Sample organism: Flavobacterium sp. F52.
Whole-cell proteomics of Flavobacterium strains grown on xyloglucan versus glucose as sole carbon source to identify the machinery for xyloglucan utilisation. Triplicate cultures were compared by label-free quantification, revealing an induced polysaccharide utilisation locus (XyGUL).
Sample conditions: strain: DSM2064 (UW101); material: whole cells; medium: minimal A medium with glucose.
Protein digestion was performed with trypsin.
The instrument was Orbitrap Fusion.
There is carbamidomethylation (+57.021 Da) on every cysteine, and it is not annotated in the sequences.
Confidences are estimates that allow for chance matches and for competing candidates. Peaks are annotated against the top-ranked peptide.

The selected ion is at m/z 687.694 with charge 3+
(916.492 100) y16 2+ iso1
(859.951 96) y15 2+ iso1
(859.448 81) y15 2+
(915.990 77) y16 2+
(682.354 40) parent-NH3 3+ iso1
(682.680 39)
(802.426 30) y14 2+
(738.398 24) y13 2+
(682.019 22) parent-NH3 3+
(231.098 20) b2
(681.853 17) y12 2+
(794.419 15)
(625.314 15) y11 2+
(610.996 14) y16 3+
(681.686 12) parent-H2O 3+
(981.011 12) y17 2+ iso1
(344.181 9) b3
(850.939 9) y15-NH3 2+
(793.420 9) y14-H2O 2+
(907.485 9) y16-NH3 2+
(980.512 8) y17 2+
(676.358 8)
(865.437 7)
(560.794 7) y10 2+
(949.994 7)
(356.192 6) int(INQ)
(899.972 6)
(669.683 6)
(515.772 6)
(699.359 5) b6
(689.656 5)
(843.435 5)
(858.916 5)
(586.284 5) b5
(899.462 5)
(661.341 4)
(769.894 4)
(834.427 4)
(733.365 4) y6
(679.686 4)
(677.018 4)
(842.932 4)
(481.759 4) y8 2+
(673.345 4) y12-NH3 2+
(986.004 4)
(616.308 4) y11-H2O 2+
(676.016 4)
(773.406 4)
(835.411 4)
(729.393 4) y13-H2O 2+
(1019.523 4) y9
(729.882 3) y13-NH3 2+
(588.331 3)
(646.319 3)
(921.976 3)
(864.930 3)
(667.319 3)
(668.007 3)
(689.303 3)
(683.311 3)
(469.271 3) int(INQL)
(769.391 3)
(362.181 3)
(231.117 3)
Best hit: TEINQLIETGKTEEEAKK
Match confidence: 99%
Calculated monoisotopic mass: 2060.0637 Da | Intensity explained: 78% | Bond coverage: 11 of 17 | Order taken from the database: K11-T12, E13-K18